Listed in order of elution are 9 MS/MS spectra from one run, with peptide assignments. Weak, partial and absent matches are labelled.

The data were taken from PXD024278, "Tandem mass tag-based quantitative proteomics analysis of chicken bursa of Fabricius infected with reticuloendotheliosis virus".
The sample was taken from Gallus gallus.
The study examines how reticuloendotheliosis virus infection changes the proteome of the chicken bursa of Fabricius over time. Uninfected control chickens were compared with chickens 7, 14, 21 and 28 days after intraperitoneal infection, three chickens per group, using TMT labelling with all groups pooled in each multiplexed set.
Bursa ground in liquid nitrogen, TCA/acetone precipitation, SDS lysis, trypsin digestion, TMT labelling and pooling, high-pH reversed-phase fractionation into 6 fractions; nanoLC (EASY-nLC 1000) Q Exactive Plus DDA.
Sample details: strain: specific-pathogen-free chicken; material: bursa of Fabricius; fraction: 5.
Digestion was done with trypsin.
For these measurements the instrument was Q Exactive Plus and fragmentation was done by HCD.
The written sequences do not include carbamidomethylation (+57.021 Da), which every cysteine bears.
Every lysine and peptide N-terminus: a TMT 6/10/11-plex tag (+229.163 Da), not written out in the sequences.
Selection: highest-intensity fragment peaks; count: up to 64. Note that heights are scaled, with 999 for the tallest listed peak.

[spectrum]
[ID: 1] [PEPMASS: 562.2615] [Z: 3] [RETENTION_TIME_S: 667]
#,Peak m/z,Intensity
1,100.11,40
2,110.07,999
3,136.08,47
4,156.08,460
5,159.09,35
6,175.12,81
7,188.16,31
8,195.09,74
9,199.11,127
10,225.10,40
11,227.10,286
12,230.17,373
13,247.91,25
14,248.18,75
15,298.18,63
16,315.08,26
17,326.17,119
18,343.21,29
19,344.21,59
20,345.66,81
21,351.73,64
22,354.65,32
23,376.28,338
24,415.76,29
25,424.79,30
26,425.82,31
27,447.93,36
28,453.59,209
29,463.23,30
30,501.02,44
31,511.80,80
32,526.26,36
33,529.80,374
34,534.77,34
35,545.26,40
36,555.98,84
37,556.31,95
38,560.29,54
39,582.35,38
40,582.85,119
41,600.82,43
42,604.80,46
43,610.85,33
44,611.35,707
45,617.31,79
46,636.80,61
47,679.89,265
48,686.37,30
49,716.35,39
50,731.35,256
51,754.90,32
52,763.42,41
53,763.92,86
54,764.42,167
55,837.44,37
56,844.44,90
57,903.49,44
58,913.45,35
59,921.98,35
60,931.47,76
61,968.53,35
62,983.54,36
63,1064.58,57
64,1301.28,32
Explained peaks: 156.08 -> y1 +H; 344.21 -> b1 +N; 560.29 -> b3 +ES; 617.31 -> b4 +G; 731.35 -> b5 +N; 844.44 -> b6 +L; 931.47 -> b7 +S; 534.77 -> b8++ +H; 636.80 -> b10++ +GM(+15.99); 913.45 -> b7-H2O; 526.26 -> b8-NH3++; 110.07 -> imm H; 159.09 -> imm W; 230.17 -> cleaved tag
Leading candidate: NESGNLSHGM(+15.99)WAH (almost certain, 98%)

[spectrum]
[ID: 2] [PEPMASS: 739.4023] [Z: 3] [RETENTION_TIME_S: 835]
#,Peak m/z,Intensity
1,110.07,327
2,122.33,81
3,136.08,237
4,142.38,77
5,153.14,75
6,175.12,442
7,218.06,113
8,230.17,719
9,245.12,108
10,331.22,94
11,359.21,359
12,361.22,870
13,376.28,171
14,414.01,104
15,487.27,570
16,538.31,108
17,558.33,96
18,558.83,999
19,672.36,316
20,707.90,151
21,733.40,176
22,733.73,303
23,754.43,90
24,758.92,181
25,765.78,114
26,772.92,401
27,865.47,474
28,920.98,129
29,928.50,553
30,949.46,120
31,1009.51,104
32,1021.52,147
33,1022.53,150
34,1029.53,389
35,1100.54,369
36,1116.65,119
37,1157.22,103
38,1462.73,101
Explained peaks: 175.12 -> y1 +R; 361.22 -> y3 +VS; 672.36 -> y6 +PVD; 1116.65 -> y8 +SK; 558.83 -> y8++; 865.47 -> y15++; 359.21 -> b1 +Q(+0.98); 487.27 -> b2 +Q; 754.43 -> b5 +PVA; 1100.54 -> b9; 772.92 -> b11++ +SK; 928.50 -> b14++ +PVD; 245.12 -> y2-NH3; 920.98 -> y16-NH3++; 331.22 -> a1; 733.40 -> p-H2O+++; 733.73 -> p-NH3+++; 230.17 -> cleaved tag
Leading candidate: Q(+0.98)QPVAGSSDSKPVDVSR (highly likely, 85%)

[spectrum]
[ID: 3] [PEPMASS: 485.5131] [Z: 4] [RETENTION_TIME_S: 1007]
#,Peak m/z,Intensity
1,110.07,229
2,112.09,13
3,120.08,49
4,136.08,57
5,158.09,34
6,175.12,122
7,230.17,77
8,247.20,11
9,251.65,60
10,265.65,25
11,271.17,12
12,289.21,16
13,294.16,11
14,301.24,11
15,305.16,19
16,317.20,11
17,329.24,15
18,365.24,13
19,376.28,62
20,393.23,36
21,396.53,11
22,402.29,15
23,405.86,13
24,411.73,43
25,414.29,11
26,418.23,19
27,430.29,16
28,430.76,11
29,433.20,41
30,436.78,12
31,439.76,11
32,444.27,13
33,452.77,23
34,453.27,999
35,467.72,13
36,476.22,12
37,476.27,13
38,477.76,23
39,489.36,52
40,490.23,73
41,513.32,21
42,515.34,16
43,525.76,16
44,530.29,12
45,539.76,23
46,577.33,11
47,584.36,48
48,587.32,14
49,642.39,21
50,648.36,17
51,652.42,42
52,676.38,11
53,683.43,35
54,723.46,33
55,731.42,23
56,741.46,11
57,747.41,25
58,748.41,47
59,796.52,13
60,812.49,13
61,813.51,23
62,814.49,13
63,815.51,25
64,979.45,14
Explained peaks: 376.28 -> y1 +K; 489.36 -> y2 +L; 652.42 -> y3 +Y; 723.46 -> y4 +A; 430.76 -> y5++ +H; 393.23 -> b1 +Y; 530.29 -> b2 +H; 265.65 -> b2++; 587.32 -> b3 +G; 294.16 -> b3++; 433.20 -> b5++ +YD; 979.45 -> b6 +N; 490.23 -> b6++; 539.76 -> b7++ +V; 405.86 -> b8+++ +H; 365.24 -> a1; 110.07 -> imm H; 136.08 -> imm Y; 230.17 -> cleaved tag
Leading candidate: YHGYDNVHAYLK via the M+1 peak (almost certain, 99%)

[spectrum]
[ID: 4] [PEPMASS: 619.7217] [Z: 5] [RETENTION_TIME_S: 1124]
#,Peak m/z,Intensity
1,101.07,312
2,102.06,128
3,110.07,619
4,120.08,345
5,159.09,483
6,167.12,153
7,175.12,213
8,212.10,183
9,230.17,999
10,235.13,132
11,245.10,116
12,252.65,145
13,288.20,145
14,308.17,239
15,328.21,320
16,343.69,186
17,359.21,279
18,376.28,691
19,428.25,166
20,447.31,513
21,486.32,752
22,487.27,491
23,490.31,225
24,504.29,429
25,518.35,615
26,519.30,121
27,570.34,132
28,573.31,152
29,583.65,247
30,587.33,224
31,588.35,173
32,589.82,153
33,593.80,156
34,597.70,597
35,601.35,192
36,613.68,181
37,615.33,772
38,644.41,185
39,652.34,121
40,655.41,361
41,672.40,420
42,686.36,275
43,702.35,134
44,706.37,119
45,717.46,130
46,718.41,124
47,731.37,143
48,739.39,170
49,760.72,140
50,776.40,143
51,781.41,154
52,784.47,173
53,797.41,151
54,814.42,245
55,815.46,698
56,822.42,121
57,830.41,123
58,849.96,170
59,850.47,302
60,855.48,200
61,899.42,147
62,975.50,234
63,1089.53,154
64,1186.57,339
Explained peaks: no assignments
Leading candidate: unidentified

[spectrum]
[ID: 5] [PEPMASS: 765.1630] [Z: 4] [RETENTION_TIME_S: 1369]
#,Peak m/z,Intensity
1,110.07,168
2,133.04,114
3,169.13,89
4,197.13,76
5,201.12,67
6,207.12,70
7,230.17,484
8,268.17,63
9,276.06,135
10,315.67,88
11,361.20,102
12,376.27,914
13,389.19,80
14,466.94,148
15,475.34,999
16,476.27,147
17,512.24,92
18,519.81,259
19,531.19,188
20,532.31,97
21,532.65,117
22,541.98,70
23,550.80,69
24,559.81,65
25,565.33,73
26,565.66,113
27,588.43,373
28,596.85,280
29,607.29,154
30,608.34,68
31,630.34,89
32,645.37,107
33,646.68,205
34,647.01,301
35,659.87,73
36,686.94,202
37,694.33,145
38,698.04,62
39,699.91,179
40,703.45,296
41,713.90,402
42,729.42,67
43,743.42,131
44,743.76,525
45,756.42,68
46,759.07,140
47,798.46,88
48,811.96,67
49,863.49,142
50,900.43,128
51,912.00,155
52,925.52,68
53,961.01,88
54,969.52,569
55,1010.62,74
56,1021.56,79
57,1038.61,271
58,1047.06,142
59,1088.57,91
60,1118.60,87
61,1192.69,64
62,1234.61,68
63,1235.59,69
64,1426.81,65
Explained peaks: 376.27 -> y1 +K; 475.34 -> y2 +V; 588.43 -> y3 +I; 703.45 -> y4 +D; 863.49 -> y5 +C; 1021.56 -> y7 +GT; 1118.60 -> y8 +P; 559.81 -> y8++; 630.34 -> b3 +ERD; 315.67 -> b3++; 729.42 -> b4 +V; 925.52 -> b6 +PV; 1038.61 -> b7 +L; 519.81 -> b7++; 1192.69 -> b9 +PG; 596.85 -> b9++; 645.37 -> b10++ +P; 1426.81 -> b11 +H; 713.90 -> b11++; 476.27 -> b11+++; 811.96 -> b13++ +PV; 565.33 -> b14+++ +A; 912.00 -> b15++ +E; 608.34 -> b15+++; 969.52 -> b16++ +D; 646.68 -> b16+++; 698.04 -> b18+++ +PG; 1234.61 -> b21++ +TCD; 550.80 -> y8-H2O++; 961.01 -> b16-NH3++; 1088.57 -> b19-NH3++; 1010.62 -> a7; 169.13 -> int VP-CO; 197.13 -> int VP; 268.17 -> int LPG; 276.06 -> int CD; 389.19 -> int PGPH; 512.24 -> int PVAED; 531.19 -> int PGTCD; 110.07 -> imm H; 133.04 -> imm C(cam); 230.17 -> cleaved tag; 565.66 -> b14+++ isotope; 647.01 -> b16+++ isotope
Leading candidate: ERDVPVLPGPHPVAEDPGTCDIVK via the M+2 peak (almost certain, 99%)

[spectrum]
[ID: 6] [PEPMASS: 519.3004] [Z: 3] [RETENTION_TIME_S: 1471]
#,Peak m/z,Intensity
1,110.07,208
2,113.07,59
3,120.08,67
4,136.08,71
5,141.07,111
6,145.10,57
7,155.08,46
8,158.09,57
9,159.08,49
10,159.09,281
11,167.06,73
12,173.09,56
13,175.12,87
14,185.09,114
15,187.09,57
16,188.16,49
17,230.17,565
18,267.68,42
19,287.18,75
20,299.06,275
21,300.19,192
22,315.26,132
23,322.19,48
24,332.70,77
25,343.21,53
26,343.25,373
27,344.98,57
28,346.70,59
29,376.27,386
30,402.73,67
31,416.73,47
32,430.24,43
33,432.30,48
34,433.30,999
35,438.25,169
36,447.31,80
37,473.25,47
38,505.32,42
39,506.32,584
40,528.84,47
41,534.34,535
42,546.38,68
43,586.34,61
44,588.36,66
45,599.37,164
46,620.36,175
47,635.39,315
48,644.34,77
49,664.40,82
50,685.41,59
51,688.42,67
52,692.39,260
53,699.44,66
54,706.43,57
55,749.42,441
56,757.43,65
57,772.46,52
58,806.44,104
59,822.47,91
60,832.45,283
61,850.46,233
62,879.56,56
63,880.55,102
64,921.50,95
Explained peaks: 376.27 -> y1 +K; 433.30 -> y2 +G; 534.34 -> y3 +T; 267.68 -> y3++; 635.39 -> y4 +T; 706.43 -> y5 +A; 343.25 -> b1 +I; 506.32 -> b2 +Y; 692.39 -> b3 +W; 749.42 -> b4 +G; 850.46 -> b5 +T; 921.50 -> b6 +A; 688.42 -> y5-H2O; 832.45 -> b5-H2O; 315.26 -> a1; 664.40 -> a3; 822.47 -> a5; 141.07 -> int GT-H2O; 145.10 -> int TA-CO; 155.08 -> int TA-H2O; 159.08 -> int GT; 173.09 -> int TA; 136.08 -> imm Y; 159.09 -> imm W; 230.17 -> cleaved tag
Leading candidate: IYWGTATTGK (almost certain, 99%)

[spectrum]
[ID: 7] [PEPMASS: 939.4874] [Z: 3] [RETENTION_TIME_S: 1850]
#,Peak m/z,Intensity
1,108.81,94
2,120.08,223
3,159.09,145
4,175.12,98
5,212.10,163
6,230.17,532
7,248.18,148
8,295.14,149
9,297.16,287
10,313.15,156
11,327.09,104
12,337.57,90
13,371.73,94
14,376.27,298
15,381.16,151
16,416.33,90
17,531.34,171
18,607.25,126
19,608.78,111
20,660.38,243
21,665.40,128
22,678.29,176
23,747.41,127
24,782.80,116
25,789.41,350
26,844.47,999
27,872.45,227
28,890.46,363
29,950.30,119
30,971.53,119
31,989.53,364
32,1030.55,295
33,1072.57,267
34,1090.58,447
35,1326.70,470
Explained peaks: 175.12 -> y1 +R; 747.41 -> y7; 844.47 -> y8 +P; 1030.55 -> y9 +W; 1326.70 -> y12 +PAQ; 531.34 -> b3 +STL; 660.38 -> b4 +E; 789.41 -> b5 +E; 890.46 -> b6 +T; 989.53 -> b7 +V; 1090.58 -> b8 +T; 872.45 -> b6-H2O; 971.53 -> b7-H2O; 1072.57 -> b8-H2O; 212.10 -> int PN; 295.14 -> int TPN-H2O; 297.16 -> int PAQ; 313.15 -> int TPN; 159.09 -> imm W; 230.17 -> cleaved tag
Leading candidate: STLEETVTPNTSPAQWPGMTALVR via the M+1 peak (highly likely, 90%)

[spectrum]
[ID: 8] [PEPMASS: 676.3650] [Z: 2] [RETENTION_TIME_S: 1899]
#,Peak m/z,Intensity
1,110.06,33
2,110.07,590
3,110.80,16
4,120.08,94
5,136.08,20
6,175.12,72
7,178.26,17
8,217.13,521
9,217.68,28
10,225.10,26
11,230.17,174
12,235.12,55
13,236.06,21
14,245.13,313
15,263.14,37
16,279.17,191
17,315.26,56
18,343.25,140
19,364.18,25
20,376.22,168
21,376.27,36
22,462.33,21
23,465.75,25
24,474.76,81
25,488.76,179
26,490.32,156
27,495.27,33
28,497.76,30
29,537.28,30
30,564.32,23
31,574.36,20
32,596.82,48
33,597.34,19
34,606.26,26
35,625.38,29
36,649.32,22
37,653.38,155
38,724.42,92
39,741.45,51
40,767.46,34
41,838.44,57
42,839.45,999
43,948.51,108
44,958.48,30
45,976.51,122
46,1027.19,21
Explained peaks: 279.17 -> y2 +FI; 376.22 -> y3 +P; 343.25 -> b1 +L; 490.32 -> b2 +F; 653.38 -> b3 +Y; 724.42 -> b4 +A; 839.45 -> b5 +D; 976.51 -> b6 +H; 488.76 -> b6++; 537.28 -> b7++ +P; 495.27 -> y4-H2O; 315.26 -> a1; 462.33 -> a2; 625.38 -> a3; 948.51 -> a6; 217.13 -> int PF-CO; 235.12 -> int HP; 245.13 -> int PF; 110.07 -> imm H; 120.08 -> imm F; 136.08 -> imm Y; 230.17 -> cleaved tag
Leading candidate: LFYADHPFI (almost certain, 99%)

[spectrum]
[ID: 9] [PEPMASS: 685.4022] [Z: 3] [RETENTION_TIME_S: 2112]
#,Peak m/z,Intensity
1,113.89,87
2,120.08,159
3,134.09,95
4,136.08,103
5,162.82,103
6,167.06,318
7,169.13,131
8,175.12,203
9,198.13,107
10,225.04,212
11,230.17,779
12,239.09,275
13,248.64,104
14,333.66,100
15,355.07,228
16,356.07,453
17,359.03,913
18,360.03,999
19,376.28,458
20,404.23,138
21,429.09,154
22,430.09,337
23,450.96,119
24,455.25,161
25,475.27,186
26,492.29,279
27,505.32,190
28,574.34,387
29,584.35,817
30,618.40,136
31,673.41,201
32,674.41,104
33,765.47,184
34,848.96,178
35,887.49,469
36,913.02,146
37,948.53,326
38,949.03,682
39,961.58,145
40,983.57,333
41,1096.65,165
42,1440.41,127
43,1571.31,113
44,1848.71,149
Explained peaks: no assignments
Leading candidate: no peptide assigned